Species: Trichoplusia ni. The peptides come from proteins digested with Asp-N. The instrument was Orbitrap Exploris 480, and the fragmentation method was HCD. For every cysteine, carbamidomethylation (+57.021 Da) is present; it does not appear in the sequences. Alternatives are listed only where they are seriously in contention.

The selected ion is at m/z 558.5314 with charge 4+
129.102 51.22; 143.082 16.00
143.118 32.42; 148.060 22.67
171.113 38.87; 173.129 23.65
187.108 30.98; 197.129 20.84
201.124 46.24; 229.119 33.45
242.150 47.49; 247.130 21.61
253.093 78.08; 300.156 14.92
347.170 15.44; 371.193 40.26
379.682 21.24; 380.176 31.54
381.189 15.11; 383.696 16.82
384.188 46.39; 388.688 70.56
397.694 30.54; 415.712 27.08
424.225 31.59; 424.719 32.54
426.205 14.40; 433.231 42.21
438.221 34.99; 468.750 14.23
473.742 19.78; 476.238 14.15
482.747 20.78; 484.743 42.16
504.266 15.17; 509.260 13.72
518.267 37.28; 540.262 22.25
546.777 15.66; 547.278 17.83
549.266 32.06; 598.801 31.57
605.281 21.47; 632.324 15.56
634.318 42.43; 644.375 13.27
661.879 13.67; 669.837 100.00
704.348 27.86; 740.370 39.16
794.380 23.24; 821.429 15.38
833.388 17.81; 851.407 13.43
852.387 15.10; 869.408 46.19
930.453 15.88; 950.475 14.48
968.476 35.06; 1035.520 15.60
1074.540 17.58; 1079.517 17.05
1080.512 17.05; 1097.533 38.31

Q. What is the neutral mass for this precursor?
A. 2230.096 Da, calculated as (m/z − 1.00728) × 4.

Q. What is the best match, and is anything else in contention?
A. DHKPTNTVAAVEVENNKHVE, 0.99

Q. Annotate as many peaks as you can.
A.
mz,ion
143.08,int(AA)
143.12,int(VA-CO)
148.06,y1
171.11,int(VA)
173.13,int(TV-CO)
201.12,int(TV)
229.12,y2-H2O
242.15,int(VAA)
247.13,y2
253.09,b2
300.16,int(AVE)
347.17,b6^2
371.19,int(AAVE)
381.19,b3
384.19,y3
388.69,b7-H2O^2
397.69,b7^2
426.21,y7-H2O^2
438.22,b8-H2O^2
473.74,b9-H2O^2
482.75,b9^2
484.74,y8^2
509.26,b10-H2O^2
518.27,b10^2
540.26,y9-H2O^2
549.27,y9^2
598.80,y10^2
632.32,b12^2
634.32,y11^2
669.84,y12^2
740.37,y6
794.38,b7
851.41,y7-H2O
852.39,y7-NH3
869.41,y7
950.48,y8-H2O
968.48,y8
1035.52,b10
1079.52,y9-H2O
1080.51,y9-H2O 13C
1097.53,y9